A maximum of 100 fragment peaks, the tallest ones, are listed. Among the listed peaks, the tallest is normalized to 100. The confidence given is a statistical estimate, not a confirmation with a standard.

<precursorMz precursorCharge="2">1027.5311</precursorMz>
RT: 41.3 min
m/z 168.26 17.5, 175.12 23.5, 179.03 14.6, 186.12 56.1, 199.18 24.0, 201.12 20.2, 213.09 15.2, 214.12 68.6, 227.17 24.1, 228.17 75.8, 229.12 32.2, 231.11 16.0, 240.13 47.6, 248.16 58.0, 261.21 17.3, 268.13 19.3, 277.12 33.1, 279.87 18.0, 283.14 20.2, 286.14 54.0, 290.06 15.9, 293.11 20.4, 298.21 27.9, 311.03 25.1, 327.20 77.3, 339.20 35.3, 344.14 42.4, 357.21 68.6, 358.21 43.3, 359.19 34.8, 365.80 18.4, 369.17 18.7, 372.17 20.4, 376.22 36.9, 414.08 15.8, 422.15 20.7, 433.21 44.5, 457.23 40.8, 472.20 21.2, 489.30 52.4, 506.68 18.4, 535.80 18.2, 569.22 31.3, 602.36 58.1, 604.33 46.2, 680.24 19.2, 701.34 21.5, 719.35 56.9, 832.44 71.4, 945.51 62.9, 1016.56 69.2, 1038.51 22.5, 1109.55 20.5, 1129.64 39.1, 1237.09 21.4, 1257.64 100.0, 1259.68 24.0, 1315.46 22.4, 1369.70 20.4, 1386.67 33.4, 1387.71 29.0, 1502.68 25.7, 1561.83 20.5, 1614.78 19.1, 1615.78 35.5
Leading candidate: VKEFYEELALLDDLQTK
Assignment confidence: almost certain, 99%
Modified residues: none
Molecular formula: C94H148N20O31
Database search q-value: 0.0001
Source protein: AAA ATPase (Fjoh_0999, A5FL82)
Observed mass: 2053.048 Da
Fragment assignments:
mz,ion
228.17,b2
832.44,y7
1016.56,y9
357.21,b3
945.51,y8
248.16,y2
719.35,y6
489.30,y4
604.33,y5
358.21,y3-H2O
344.14,internal LDD
457.23,internal LLDD
1129.64,y10
376.22,y3
339.20,b3-H2O
359.19,y3-NH3
569.22,internal EFYE
298.21,internal LAL
1038.51,b8
701.34,y6-H2O
472.20,internal DDLQ
422.15,internal YEE
1109.55,b9
372.17,internal EEL
1369.70,y12-H2O

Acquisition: The sample under study is from Flavobacterium johnsoniae UW101. Recorded for this sample: strain: UW101; material: soluble fraction; extract: SDS-PAGE gel bands, trypsin digest. Protein cleavage by trypsin. Which instrument? Orbitrap Fusion Lumos.